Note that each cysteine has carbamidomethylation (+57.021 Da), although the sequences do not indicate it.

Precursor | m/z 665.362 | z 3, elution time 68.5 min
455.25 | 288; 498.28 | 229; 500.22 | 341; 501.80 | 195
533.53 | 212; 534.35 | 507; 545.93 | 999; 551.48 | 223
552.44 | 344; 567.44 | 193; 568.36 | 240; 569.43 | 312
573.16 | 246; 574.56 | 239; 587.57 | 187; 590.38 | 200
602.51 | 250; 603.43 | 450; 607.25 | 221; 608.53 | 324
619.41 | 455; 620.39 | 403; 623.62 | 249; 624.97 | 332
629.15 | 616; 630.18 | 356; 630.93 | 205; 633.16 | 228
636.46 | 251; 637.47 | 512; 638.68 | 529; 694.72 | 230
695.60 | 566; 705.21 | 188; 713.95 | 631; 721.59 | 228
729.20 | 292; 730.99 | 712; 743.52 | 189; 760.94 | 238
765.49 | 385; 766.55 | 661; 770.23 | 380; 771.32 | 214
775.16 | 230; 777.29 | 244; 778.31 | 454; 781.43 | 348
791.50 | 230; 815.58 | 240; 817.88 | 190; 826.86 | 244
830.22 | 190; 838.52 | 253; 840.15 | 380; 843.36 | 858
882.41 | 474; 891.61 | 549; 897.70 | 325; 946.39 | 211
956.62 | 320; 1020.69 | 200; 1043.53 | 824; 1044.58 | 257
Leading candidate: VLELIVNGISINCAYTSK
How sure: very high, 99%
Chemical formula: C88H148N22O28S | Bonds covered: 12 of 17 | Source protein: Plasma membrane calcium-transporting ATPase 4 (Atp2b4, Q6Q477) | Residues: 501-518 | Order not fixed by the main ion series: V1-L2, V6-N7, Y15-K18
Identified fragments: {"843.36": "y7", "1043.53": "y9", "891.61": "y16 2+", "770.23": "y14 2+", "781.43": "b7", "956.62": "y8", "569.43": "y5", "729.20": "y6", "455.25": "b4", "1044.58": "y9 isotope", "838.52": "b8", "826.86": "y15 2+", "568.36": "b5", "498.28": "y4", "607.25": "y11 2+"}

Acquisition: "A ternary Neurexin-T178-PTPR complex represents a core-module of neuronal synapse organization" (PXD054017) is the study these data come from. The study's record names Mus musculus and Rattus norvegicus. Sample details: material: brain membrane fraction; treatment: affinity purification with anti-CAC1E; method: Orbitrap Elite, CID top10. For digestion, trypsin was used. The experiment used CID for fragmentation. The fragment scans are low resolution (about ±0.5 m/z).